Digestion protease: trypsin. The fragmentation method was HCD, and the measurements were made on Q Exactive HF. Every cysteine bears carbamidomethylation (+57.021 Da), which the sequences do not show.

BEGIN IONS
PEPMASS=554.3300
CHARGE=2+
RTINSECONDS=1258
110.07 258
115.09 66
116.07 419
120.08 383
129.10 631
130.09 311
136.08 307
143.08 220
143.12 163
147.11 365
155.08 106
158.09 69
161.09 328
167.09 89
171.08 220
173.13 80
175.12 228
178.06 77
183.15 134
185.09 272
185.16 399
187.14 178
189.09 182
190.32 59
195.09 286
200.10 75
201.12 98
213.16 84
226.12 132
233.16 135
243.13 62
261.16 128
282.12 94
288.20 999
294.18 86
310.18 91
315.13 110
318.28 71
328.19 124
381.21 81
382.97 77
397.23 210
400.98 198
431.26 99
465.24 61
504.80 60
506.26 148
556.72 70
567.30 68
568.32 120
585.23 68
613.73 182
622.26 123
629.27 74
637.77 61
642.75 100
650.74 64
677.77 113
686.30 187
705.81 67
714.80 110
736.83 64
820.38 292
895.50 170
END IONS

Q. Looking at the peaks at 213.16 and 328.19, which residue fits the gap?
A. Measured gap 115.03 versus residue mass 115.03: a match to aspartate (D).

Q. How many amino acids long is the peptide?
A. 10 residues in total.

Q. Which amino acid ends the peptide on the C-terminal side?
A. K, lysine.

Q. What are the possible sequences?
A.
  VIDIVHGINK, confident, 99%

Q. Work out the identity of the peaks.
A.
| m/z | ion |
|---|---|
| 110.07 | immonium H |
| 129.10 | y1-H2O |
| 130.09 | y1-NH3 |
| 147.11 | y1 |
| 185.16 | a2 |
| 213.16 | b2 |
| 261.16 | y2 |
| 310.18 | b3-H2O |
| 328.19 | b3 |
| 431.26 | y4 |
| 465.24 | int. DIVH |
| 504.80 | y9^2 |
| 568.32 | y5 |
| 895.50 | y8 |

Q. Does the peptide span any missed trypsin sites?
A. The peptide contains none.

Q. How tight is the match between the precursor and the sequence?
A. Compared with the calculated m/z (554.3297), the error amounts to +0.6 ppm.

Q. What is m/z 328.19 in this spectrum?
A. Identity of m/z 328.19: b3 - the first 3 residues (VID), charge 1+.

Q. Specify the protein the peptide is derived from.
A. Diphosphomevalonate decarboxylase (H312_00565, A0A059F4T3), residues 257 to 266.